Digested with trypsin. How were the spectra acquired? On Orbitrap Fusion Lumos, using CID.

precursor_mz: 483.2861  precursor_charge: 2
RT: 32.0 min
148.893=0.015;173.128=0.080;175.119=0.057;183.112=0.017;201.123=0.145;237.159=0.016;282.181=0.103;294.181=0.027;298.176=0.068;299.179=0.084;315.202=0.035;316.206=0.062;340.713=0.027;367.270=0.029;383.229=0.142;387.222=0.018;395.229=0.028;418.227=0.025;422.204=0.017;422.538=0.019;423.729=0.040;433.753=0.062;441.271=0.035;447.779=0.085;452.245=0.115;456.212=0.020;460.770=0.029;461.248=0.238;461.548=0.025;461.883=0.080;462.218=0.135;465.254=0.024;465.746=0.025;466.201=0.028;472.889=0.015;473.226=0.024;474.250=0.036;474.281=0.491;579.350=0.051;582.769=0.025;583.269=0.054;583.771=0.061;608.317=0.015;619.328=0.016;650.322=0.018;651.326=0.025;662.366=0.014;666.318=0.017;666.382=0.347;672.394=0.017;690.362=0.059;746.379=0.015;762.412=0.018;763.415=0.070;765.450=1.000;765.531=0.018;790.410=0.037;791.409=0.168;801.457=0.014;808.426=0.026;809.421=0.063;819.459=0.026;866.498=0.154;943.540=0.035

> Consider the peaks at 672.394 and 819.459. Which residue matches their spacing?
The two peaks differ by 147.065; this matches phenylalanine (F), residue mass 147.068.

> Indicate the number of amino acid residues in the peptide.
8 residues long.

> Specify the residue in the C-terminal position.
Lysine (K).

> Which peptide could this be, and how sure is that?
VTVSK[Propionyl]TFK
Confidence: 85%
Next best: none of these (prob. 15%)

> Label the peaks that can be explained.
{"y2+": 294.181, "y3+": 395.229, "y4+": 579.350, "y5+": 666.382, "y6+": 765.450, "y6++": 383.229, "y7+": 866.498, "y7++": 433.753, "b2+": 201.123, "b4+": 387.222, "b6+": 672.394, "b7+": 819.459, "b2-H2O+": 183.112, "b3-H2O+": 282.181, "b7-H2O+": 801.457, "a2+": 173.128, "prec-H2O++": 474.281}

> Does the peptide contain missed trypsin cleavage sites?
Zero.

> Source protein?
Uncharacterized protein (NVIE_016740, A0A060HS03, Nitrososphaera viennensis), residues 953 to 960.

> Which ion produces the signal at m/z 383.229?
For m/z 383.229, the assignment is y6++: the last 6 residues (VSKTFK), charge 2+.